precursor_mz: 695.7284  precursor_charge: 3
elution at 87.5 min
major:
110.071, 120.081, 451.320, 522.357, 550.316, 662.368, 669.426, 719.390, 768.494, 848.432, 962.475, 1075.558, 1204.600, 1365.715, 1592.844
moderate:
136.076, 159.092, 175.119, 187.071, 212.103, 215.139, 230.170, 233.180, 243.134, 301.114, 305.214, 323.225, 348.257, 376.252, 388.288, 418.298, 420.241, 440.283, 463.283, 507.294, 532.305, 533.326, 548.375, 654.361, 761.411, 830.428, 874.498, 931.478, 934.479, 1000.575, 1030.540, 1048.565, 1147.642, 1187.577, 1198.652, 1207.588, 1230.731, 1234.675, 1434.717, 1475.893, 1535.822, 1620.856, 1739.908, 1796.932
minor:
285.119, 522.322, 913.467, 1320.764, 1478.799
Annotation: {"y1": 451.320, "y2": 522.357, "y3": 669.426, "y4": 768.494, "b1": 420.241, "b2": 533.326, "b3": 662.368, "b4": 719.390, "b5": 848.432, "b6": 962.475, "b7": 1075.558, "b8": 1204.600, "y11-17": 1535.822, "b5-18": 830.428, "b8-17": 1187.577, "a6": 934.479, "int(EG)": 187.071, "int(LE-28)": 215.139, "int(LE)": 243.134, "int(GEN)": 301.114, "immonium F": 120.081, "tag ion": 305.214}
What it could be: {"[TMTpro]-DLEGENIEIVFAK[TMTpro]": 0.99}
Modifications: a TMTpro tag on the N-terminus and a TMTpro tag on K13; Chemical formula: C82[13C]14H155N17[15N]4O29; Theoretical neutral mass: 2084.1651 Da; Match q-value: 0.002

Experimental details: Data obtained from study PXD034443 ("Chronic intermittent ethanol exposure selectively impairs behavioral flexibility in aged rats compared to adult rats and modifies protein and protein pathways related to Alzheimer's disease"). The sample was taken from Rattus norvegicus. Sample details: material: hippocampus; time: aged (70 weeks old at start); tmt mix: ethanol gavage and water gavage rats; fraction: 20. enzyme=trypsin. Acquisition was done on Q Exactive HF.